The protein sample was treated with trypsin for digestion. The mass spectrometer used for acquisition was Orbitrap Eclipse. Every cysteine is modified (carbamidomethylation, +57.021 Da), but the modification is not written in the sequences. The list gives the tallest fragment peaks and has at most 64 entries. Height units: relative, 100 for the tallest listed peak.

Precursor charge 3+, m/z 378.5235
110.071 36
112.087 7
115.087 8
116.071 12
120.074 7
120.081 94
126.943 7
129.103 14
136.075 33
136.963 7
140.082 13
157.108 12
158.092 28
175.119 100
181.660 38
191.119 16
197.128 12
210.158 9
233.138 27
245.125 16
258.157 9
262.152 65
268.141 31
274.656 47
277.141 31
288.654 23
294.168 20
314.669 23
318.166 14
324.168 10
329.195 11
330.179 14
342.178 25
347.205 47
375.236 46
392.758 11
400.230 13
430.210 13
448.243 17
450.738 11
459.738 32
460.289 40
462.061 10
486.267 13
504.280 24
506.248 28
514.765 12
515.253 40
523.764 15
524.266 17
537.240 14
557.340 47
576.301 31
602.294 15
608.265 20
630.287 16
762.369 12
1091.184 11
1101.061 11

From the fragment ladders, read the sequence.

The precursor has m/z 378.5235 and charge 3+, which gives a neutral mass of 1132.549 Da.

We read the y series from the C-terminus, starting from water plus a proton (19.018):
y1 175.119: +156.101 = R
y2 262.152: +87.033 = S
y3 375.236: +113.084 = L/I
y4 504.280: +129.044 = E
y6 762.369: +258.089 = a gap consistent with E + E
From the last y ion to the whole peptide (MH+): 371.19 = a stretch that the mass alone does not identify

Sequence with mass gaps: <gap 371.19><gap 258.089>ELSR. Read L as L or I.

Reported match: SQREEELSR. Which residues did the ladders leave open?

Gap 371.19 -> SQR (371.192)
Gap 258.089 -> EE (258.085)
Peptide mass: 1132.547 Da (calculated).

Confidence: very strong, 99%
Peaks accounted for: 112.087 [immonium R-NH3], 157.108 [y(1)-H2O], 158.092 [y(1)-NH3], 175.119 [y(1)], 245.125 [y(2)-NH3], 262.152 [y(2)], 375.236 [y(3)], 459.738 [y(7) 2+], 486.267 [y(4)-H2O], 504.280 [y(4)], 514.765 [y(8)-H2O 2+], 515.253 [y(8)-NH3 2+], 523.764 [y(8) 2+], 524.266 [y(8) 2+ 13C], 602.294 [a(5)], 630.287 [b(5)], 762.369 [y(6)]